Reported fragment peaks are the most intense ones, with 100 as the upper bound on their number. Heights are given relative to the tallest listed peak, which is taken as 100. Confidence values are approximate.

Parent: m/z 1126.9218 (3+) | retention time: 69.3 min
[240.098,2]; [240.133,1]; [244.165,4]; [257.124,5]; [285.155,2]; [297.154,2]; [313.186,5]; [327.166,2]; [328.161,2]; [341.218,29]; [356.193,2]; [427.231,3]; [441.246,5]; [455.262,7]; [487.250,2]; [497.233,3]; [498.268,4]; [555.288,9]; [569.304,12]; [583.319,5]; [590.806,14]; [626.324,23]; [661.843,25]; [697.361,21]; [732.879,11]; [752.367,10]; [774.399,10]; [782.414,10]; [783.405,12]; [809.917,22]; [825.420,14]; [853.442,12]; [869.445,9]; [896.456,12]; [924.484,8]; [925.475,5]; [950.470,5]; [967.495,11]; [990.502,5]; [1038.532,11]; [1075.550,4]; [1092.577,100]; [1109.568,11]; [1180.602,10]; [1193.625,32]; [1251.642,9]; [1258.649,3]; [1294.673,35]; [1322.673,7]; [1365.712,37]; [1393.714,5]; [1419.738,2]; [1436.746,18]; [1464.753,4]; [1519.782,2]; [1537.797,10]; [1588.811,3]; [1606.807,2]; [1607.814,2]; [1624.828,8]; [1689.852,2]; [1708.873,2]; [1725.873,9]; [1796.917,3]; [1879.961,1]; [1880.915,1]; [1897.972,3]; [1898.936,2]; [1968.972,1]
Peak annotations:
244.165 y(2)
1419.738 y(25)++
1519.782 y(27)++
341.218 b(3)
825.420 b(7)
896.456 b(8)
498.268 b(9)++
1180.602 b(11)
590.806 b(11)++
1251.642 b(12)
626.324 b(12)++
1607.814 b(29)-H2O++
Matches:
1. QVILSHM(ox)AVANALTRFLTIFPNNMM(ox)AFAPK (45%)
2. QVILSHM(ox)AVANALTRFLTIFPNNM(ox)MAFAPK (40%)
Localization is not certain.
Organism: Mus musculus
Neutral mass: 3377.744 Da

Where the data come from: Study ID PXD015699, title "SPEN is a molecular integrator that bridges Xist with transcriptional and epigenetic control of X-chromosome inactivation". The biological material was derived from Mus musculus. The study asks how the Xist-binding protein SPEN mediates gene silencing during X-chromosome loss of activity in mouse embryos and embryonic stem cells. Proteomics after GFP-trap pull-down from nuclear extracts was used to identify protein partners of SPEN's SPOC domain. Experimental condition: material: nuclear extract; extract: GFP-trap immunoprecipitate. Digestion of the proteins employed trypsin. MS instrument: Q Exactive HF-X | fragmentation: HCD.